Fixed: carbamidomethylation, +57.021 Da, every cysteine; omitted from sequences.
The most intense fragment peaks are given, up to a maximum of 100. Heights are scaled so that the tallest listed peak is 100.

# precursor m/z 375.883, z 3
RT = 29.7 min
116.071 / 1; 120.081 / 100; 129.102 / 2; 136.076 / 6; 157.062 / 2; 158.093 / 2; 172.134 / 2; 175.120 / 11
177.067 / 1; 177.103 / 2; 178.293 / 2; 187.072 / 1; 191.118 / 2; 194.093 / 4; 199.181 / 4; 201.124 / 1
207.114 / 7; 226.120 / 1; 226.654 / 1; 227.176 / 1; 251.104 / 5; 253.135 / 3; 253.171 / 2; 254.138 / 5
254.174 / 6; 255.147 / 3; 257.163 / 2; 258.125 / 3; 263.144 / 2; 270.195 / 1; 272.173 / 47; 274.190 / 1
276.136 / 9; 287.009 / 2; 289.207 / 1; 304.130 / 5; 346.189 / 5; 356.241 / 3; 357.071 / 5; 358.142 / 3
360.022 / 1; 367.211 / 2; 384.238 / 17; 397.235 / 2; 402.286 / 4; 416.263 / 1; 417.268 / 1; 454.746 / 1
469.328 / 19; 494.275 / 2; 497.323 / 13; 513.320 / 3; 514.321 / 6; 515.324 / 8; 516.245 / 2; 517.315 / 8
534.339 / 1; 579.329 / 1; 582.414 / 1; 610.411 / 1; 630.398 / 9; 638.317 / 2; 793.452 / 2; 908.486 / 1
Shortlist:
1. RLNILEDPR, secure
Intensity explained: 33% | From protein: Zinc finger protein neuro-d4 (DPF1, Q92782) | Observed mass: 1124.627 Da
Fragment ions:
| m/z | ion |
|---|---|
| 158.093 | y1-NH3 |
| 175.120 | y1 |
| 253.171 | b2-NH3 |
| 255.147 | y2-NH3 |
| 270.195 | b2 |
| 272.173 | y2 |
| 356.241 | a3 |
| 367.211 | b3-NH3 |
| 384.238 | b3 |
| 469.328 | a4 |
| 497.323 | b4 |
| 516.245 | y4 |
| 582.414 | a5 |
| 610.411 | b5 |

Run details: The specimen is from Homo sapiens. Enzymatic digestion was performed using trypsin. Measured on LTQ Orbitrap (HCD).